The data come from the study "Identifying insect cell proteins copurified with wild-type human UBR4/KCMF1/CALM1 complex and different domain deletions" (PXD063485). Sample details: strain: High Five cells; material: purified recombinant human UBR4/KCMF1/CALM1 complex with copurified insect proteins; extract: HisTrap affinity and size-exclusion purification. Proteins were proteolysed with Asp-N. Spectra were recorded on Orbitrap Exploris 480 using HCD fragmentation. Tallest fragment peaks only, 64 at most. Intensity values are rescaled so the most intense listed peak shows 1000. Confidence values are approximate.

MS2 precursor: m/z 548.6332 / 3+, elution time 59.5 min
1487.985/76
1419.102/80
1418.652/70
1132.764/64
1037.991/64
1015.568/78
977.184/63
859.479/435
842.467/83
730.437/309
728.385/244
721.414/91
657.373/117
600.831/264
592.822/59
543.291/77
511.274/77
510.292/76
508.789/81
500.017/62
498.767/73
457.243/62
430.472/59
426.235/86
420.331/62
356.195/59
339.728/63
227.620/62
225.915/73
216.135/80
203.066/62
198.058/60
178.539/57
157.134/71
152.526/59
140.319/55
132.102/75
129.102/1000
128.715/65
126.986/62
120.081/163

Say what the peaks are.
859.479 [y(6)+]; 730.437 [y(5)+]; 600.831 [y(10)++]; 657.373 [y(11)++]; 721.414 [y(12)++]; 426.235 [b(4)-H2O+]; 1015.568 [y(8)+]; 510.292 [y(13)+++]; 132.102 [y(1)+]; 203.066 [b(2)+]; 356.195 [internal LANG]

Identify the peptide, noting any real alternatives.
DSKLANGVEWRQKL, confident, 99%